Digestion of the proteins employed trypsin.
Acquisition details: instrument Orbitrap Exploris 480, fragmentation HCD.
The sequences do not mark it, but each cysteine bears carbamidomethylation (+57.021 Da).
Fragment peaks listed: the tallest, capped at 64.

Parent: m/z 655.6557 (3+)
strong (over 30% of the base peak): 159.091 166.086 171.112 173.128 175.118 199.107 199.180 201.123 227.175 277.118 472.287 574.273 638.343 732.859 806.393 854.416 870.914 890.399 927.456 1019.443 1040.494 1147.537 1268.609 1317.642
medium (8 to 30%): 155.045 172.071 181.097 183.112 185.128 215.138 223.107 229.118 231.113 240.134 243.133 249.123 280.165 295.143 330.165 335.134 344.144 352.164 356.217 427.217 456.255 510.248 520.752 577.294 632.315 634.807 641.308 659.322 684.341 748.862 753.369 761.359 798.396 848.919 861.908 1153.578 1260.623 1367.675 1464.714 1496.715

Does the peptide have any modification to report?
None to report.

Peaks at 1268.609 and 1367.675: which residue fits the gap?
The residue mass of valine (V) is 99.068, which matches the gap of 99.066.

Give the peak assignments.
175.118 y1 +R, 510.248 y4 +GMF, 638.343 y5 +K, 753.369 y6 +D, 854.416 y7 +T, 1040.494 y8 +W, 520.752 y8++, 1153.578 y9 +L, 577.294 y9++, 1268.609 y10 +D, 634.807 y10++, 1367.675 y11 +V, 684.341 y11++, 1496.715 y12 +E, 748.862 y12++, 798.396 y13++ +V, 848.919 y14++ +T, 172.071 b2 +GN, 155.045 b2-NH3, 352.164 b4-H2O, 330.165 int. TVE, 344.144 int. EVD, 427.217 int. PTVE, 641.308 int. PTVEVD, 159.091 immonium W

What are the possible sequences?
#1 GNPTVEVDLWTDKGMFR [99%]